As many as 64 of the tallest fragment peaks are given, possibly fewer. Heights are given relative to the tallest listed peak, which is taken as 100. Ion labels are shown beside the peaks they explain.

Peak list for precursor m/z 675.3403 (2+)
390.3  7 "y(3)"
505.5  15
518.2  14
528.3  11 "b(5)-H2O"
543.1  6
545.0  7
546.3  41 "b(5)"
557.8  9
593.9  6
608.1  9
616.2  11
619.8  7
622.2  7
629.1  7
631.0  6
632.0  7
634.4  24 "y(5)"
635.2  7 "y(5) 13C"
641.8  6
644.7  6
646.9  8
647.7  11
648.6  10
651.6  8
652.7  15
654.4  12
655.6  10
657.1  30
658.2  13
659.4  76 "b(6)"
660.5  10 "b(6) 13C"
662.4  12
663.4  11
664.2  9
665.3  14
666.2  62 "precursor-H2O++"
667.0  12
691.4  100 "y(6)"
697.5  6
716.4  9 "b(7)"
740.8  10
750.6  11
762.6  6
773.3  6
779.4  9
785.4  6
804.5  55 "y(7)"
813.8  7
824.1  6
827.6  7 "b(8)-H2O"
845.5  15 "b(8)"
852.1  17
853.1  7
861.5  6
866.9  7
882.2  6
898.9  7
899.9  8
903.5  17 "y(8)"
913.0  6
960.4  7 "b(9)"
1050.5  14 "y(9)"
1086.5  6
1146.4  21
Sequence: ADIFVIGEDWGK
ID confidence: 99%
Elemental formula: C63H92N14O19
Precursor mass error: -0.2 ppm
Stretches of unproven order: A1-I3, W10-K12

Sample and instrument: The study's record names Bathymodiolus thermophilus and Bathymodiolus azoricus. The sample: material: gill tissue. Proteins were subjected to digestion with trypsin. Fragment masses are of low resolution, good to about 0.5 m/z.